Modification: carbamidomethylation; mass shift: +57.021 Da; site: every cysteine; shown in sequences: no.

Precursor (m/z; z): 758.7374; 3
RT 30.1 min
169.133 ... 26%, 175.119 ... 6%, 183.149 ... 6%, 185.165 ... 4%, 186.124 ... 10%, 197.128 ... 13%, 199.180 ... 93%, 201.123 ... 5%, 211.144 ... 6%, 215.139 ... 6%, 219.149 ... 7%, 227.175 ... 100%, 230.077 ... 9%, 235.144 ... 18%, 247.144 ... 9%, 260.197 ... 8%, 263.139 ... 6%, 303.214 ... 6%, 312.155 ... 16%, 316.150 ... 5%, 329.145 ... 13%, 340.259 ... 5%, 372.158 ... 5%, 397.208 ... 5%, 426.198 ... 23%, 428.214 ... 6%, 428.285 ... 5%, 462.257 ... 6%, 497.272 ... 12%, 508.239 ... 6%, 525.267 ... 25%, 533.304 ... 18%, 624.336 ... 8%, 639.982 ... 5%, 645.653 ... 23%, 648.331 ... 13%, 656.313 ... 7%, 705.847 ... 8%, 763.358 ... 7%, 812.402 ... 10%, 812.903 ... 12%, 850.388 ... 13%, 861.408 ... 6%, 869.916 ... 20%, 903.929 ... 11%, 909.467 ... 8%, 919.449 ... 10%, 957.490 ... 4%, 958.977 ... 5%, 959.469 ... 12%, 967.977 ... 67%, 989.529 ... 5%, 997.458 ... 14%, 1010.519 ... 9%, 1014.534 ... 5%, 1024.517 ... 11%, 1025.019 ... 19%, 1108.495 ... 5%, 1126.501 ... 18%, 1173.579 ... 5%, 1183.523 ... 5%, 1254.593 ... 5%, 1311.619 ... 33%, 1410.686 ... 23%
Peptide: LLLPVDNVVGKEFSN[+0.9840]DTERK
Posterior probability: 99%
Monoisotopic mass: 2273.1903 Da | Intensity explained: 81% | Protein match: Phosphoglycerate kinase (pgk, A3DBQ0) | Taxon: Acetivibrio thermocellus | Observed mass: 2273.190 Da
What each peak is: 169.13 -> internal PV-28 | 183.15 -> internal LP-28 | 186.12 -> internal GK | 197.13 -> internal PV | 199.18 -> a2 | 211.14 -> internal LP | 227.18 -> b2 | 230.08 -> internal DN | 303.21 -> y2 | 312.16 -> internal PVD | 329.15 -> internal VDN | 340.26 -> b3 | 426.20 -> internal PVDN | 428.21 -> internal VDNV | 525.27 -> internal PVDNV | 533.30 -> y4 | 624.34 -> internal PVDNVV | 645.65 -> y17^3 | 648.33 -> y5 | 656.31 -> y11^2 | 705.85 -> y12^2 | 763.36 -> y6 | 812.40 -> y14^2 | 812.90 -> y14^2 iso1 | 850.39 -> y7 | 861.41 -> y15-17^2 | 869.92 -> y15^2 | 919.45 -> y16^2 | 958.98 -> y17-18^2 | 959.47 -> y17-17^2 | 967.98 -> y17^2 | 997.46 -> y8 | 1024.52 -> y18^2 | 1025.02 -> y18^2 iso1 | 1108.50 -> y9-18 | 1126.50 -> y9 | 1254.59 -> y10 | 1311.62 -> y11 | 1410.69 -> y12

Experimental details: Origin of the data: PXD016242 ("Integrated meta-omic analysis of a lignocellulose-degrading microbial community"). The sample: organism: SEM1b microbial consortium (Ruminiclostridium thermocellum, Coprothermobacter proteolyticus, Methanothermobacter thermautotrophicus and others); material: cells from culture; medium: spruce cellulose medium; time: 13 h. The protease here was trypsin. The fragmentation method was HCD, and the measurements were made on Q Exactive.